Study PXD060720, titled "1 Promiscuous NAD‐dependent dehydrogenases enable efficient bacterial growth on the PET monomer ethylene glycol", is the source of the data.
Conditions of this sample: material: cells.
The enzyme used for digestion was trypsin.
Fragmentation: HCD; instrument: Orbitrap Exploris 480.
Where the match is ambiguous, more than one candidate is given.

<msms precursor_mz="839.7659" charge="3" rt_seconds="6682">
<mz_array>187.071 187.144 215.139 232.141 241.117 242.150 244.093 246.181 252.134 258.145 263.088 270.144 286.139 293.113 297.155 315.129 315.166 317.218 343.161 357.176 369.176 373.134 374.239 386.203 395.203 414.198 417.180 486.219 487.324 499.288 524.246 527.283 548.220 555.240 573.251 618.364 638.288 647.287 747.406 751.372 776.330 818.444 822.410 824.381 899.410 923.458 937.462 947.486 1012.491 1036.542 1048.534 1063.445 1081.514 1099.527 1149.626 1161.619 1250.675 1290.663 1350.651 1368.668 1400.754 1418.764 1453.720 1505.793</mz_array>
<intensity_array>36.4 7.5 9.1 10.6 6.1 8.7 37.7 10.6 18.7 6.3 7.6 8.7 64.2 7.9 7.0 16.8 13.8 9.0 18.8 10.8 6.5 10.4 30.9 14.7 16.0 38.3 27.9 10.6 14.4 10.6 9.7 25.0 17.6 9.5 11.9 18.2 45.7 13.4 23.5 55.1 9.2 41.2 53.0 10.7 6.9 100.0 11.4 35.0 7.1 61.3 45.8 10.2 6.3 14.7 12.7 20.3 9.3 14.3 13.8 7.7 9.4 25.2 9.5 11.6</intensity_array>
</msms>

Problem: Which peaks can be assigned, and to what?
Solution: int. DA (187.07), int. TI-CO (187.14), int. TI (215.14), y2 (232.14), int. AVA (242.15), b3 (244.09), int. PAT-H2O (252.13), int. PAT (270.14), int. DAV (286.14), int. EY (293.11), a4 (315.17), b4 (343.16), int. LNE (357.18), int. N[Deamidated]GEA (373.13), a5 (386.20), y3 (395.20), b5 (414.20), a6 (499.29), y4 (524.25), b6 (527.28), y5 (638.29), y6 (751.37), y7 (822.41), b10 (899.41), y8 (923.46), b11 (1012.49), y9 (1036.54), b12-H2O (1081.51), b12 (1099.53), y10 (1149.63), y11 (1250.68), b15-H2O (1350.65), b15 (1368.67), y13-H2O (1400.75), y13 (1418.76), y14 (1505.79)

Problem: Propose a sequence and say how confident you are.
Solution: GDAVAIN[Deamidated]GEALSPATILTALNEYGR, probability 90%

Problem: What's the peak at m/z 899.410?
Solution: Assignment for m/z 899.410: b10, i.e. the first 10 residues (GDAVAINGEA), charge 1+.

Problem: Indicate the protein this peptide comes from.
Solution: Argininosuccinate synthase (argG, A1AZB7), residues 232 to 256.